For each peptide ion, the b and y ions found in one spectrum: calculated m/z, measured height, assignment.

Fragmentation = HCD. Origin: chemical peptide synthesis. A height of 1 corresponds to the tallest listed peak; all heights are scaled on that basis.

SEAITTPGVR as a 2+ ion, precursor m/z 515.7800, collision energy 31
175.119;0.866 "y1",217.082;0.893 "b2",265.158;0.016 "y5++",274.187;0.119 "y2",288.119;0.608 "b3",372.224;0.127 "y7++",401.203;0.132 "b4",428.262;0.223 "y4"
529.309;0.166 "y5",630.357;0.787 "y6",700.351;0.119 "b7",743.441;0.227 "y7",757.373;1.000 "b8",814.478;0.435 "y8",856.441;0.338 "b9"

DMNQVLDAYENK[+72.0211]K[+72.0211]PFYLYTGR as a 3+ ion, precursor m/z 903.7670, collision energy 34
175.119;0.046 "y1",232.140;0.039 "y2",247.075;0.048 "b2",333.188;0.061 "y3",361.118;0.054 "b3",489.176;0.099 "b4",496.251;0.115 "y4",508.764;0.037 "y8++"
588.245;0.069 "b5",608.822;0.015 "y9++",609.336;0.114 "y5",701.329;0.015 "b6",772.399;0.152 "y6",816.356;0.007 "b7",887.393;0.028 "b8",919.467;0.075 "y7"
1016.520;1.000 "y8",1050.456;0.009 "b9",1179.499;0.006 "b10",1216.636;0.146 "y9",1416.752;0.024 "y10",1493.658;0.021 "b12",1530.795;0.023 "y11",1659.838;0.009 "y12"

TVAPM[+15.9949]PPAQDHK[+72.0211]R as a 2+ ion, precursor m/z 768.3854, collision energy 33
175.119;0.112 "y1",201.123;0.166 "b2",272.160;0.054 "b3",369.213;0.015 "b4",375.235;0.177 "y2",413.712;0.013 "y6++",462.238;0.095 "y7++",510.765;0.872 "y8++"
512.294;0.156 "y3",516.249;0.015 "b5",584.282;0.061 "y9++",627.321;0.030 "y4",632.809;0.172 "y10++",668.327;0.062 "y11++",755.379;0.018 "y5",826.417;0.027 "y6"
923.469;0.164 "y7",1020.522;1.000 "y8",1167.557;0.050 "y9",1264.610;0.116 "y10",1335.647;0.026 "y11"

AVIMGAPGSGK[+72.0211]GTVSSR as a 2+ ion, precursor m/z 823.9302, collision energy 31
171.113;0.205 "b2",175.119;0.032 "y1",262.151;0.023 "y2",284.197;0.270 "b3",349.183;0.066 "y3",415.237;0.012 "b4",448.251;0.022 "y4",472.259;0.065 "b5"
475.749;0.004 "y9++",504.259;0.004 "y10++",543.296;0.047 "b6",549.299;0.013 "y5",552.786;0.471 "y11++",588.304;0.069 "y12++",606.321;0.088 "y6",616.815;0.008 "y13++"
682.335;0.021 "y14++",738.877;0.002 "y15++",788.412;0.001 "y16++",806.437;0.022 "y7",841.424;0.001 "b10",863.458;0.056 "y8",950.490;0.039 "y9",1007.512;0.070 "y10"
1041.540;0.004 "b11",1104.564;1.000 "y11",1175.601;0.088 "y12",1199.609;0.001 "b13",1232.623;0.283 "y13",1298.677;0.001 "b14",1363.663;0.114 "y14",1385.709;0.001 "b15"
1476.748;0.021 "y15"